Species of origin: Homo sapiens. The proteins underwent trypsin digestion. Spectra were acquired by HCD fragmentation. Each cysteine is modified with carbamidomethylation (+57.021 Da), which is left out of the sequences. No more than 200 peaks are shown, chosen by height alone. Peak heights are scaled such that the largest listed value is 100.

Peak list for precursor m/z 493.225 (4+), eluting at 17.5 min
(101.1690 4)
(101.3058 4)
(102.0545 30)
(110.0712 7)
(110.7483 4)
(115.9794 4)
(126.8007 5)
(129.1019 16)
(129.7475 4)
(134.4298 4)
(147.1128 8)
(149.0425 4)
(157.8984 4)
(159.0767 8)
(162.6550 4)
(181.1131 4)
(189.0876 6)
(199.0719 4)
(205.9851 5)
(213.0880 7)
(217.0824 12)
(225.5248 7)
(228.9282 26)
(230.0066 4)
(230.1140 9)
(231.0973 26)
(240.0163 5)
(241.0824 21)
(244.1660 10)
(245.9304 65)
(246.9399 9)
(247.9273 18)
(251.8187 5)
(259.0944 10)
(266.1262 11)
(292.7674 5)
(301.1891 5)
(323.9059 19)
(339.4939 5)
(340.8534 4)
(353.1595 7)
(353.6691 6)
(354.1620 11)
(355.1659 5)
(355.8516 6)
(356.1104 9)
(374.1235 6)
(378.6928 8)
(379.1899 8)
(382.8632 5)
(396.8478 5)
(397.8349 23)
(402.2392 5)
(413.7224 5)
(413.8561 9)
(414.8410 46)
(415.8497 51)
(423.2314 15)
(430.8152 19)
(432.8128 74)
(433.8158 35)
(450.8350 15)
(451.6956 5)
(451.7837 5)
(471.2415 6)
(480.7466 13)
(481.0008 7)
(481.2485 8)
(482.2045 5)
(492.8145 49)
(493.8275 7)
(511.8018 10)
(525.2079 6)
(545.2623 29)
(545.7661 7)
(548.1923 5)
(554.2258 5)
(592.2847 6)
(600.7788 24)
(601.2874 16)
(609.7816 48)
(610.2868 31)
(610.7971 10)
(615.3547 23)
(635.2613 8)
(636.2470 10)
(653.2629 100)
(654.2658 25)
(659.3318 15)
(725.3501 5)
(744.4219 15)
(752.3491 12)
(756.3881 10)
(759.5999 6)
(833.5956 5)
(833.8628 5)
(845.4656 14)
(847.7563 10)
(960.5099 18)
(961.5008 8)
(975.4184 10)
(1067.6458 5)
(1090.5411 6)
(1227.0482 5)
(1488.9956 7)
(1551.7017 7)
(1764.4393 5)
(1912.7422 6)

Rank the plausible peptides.
AGHSENGVEEDTEGRTGPK
Confidence: 99%
Other candidates: none close

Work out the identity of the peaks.
imm. E	102.0545
imm. H	110.0712
y(1)-H2O	129.1019
y(1)	147.1128
y(2)	244.1660
b(3)	266.1262
y(3)	301.1891
b(4)	353.1595
int(EED-H2O)	356.1104
int(EED)	374.1235
y(4)	402.2392
y(8) 2+	423.2314
y(9) 2+	480.7466
y(9) 2+ isotope	481.2485
b(5)	482.2045
y(10) 2+	545.2623
y(10) 2+ isotope	545.7661
b(11)-H2O 2+	554.2258
y(11)-H2O 2+	600.7788
y(11) 2+	609.7816
y(11) 2+ isotope	610.2868
y(6)	615.3547
b(7)-H2O	635.2613
b(7)-NH3	636.2470
b(7)	653.2629
b(7) isotope	654.2658
y(12) 2+	659.3318
b(8)	752.3491
y(8)	845.4656

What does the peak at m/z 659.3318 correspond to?
At m/z 659.3318: y(12) 2+, corresponding to the last 12 residues (VEEDTEGRTGPK), charge 2+.